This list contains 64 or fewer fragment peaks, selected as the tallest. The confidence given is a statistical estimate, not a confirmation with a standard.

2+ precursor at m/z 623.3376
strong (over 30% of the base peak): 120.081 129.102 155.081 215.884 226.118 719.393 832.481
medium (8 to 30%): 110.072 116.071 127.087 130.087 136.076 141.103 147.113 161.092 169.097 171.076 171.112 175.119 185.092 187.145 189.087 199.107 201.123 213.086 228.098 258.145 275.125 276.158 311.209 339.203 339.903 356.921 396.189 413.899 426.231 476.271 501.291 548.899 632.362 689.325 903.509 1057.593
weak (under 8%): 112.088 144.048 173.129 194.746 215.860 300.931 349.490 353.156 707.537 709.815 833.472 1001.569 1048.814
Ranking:
* TSGPALSGVSLEK, 99%
Modifications: none; Elemental formula: C53H92N14O20; Precursor error: -0.5 ppm; Share of listed intensity explained: 49%; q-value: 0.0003; Protein match: Glabrous enhancer-binding protein-like DBD domain-containing protein (LOC100827898, A0A0Q3INF3); Location: 262-274; Order taken from the database: T1-S2, G3-P4, G8-V9, S10-L11
Assignments: y1-H2O = 129.102, y1-NH3 = 130.087, y1 = 147.113, a2 = 161.092, b2-H2O = 171.076, b2 = 189.087, GPA internal = 226.118, b3-H2O = 228.098, y2-H2O = 258.145, y2 = 276.158, GPAL internal = 339.203, b5-H2O = 396.189, PALSG internal = 426.231, y4 = 476.271, y6 = 632.362, y7 = 719.393, y8 = 832.481, y9 = 903.509, y11 = 1057.593

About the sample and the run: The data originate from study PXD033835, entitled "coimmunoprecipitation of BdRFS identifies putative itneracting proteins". The sample analysed here came from Brachypodium distachyon. Recorded for this sample: material: leaf; health: healthy; extract: co-immunoprecipitation eluate, in-gel trypsin digest. The protein sample was treated with trypsin for digestion. The instrument was Q Exactive HF. The software merged each recognised isotope cluster into one peak at charge 1.